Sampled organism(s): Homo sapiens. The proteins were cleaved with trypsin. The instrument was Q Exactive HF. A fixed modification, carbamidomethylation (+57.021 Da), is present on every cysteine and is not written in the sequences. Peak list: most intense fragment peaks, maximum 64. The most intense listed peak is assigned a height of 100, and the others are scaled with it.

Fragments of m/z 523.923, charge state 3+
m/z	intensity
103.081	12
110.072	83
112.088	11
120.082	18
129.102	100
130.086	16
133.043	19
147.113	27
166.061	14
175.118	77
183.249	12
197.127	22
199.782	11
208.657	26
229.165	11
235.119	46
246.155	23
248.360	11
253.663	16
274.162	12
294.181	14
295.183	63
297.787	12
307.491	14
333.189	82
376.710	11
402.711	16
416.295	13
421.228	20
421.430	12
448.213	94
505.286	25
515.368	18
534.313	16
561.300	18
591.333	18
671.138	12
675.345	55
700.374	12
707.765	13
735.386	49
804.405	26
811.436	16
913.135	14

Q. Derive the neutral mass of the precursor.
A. In daltons, 1568.747, from (m/z − 1.00728) × 3.

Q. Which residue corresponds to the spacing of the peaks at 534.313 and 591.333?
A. gap=57.020; residue=glycine (G); residue mass=57.021

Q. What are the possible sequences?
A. (+27.99)-HRVIGSGCNLDSAR - strong

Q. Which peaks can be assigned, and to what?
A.
immonium H 110.072
immonium C(cam) 133.043
b1 166.061
y1 175.118
y2 246.155
y3 333.189
b3 421.228
y4 448.213
b4 534.313
y5 561.300
b5 591.333
y6 675.345
b7 735.386